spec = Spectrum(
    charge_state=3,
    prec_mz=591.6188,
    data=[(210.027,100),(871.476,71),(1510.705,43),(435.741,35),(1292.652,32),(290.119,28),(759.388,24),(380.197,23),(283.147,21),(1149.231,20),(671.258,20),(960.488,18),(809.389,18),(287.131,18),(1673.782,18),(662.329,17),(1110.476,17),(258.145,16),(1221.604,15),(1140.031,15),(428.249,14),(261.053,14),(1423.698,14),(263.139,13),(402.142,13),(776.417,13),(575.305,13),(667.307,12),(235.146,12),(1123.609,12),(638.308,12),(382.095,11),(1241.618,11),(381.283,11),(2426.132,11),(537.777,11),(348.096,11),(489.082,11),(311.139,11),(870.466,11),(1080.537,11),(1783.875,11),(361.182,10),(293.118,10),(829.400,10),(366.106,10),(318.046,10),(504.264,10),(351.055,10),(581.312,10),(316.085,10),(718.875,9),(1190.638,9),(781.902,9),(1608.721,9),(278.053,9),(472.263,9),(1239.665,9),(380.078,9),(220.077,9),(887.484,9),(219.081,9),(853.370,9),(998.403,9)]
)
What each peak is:
235.146,a2
263.139,b2
290.119,int SMA
537.777,y9++
575.305,y4
638.308,y11-NH3++
662.329,y5
960.488,y8
1221.604,y10
1292.652,y11
1423.698,y12
1510.705,y13
1608.721,b14-H2O
1673.782,y14
Rank 1: VYSMAFNNALSHQYK
Match confidence: 99%
Mods: none; Monoisotopic mass: 1771.8352 Da; Error: -0.3 ppm; Matched intensity: 25%; Backbone bonds with an ion: 9 of 14; Protein match: Large ribosomal subunit protein uL4m (YML6, P51998); Protein's organism: Saccharomyces cerevisiae; Residues the ladder does not order: N8-L10, H12-K15

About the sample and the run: The sample was sourced from Saccharomyces cerevisiae. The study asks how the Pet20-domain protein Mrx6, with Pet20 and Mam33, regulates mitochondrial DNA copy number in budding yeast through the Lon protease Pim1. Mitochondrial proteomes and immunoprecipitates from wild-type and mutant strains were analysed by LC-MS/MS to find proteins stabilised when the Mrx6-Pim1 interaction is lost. Peptides were generated by digestion with trypsin. Analysis was carried out on impact II. Processing: isotope clusters collapsed and converted to charge 1; other peaks left as measured.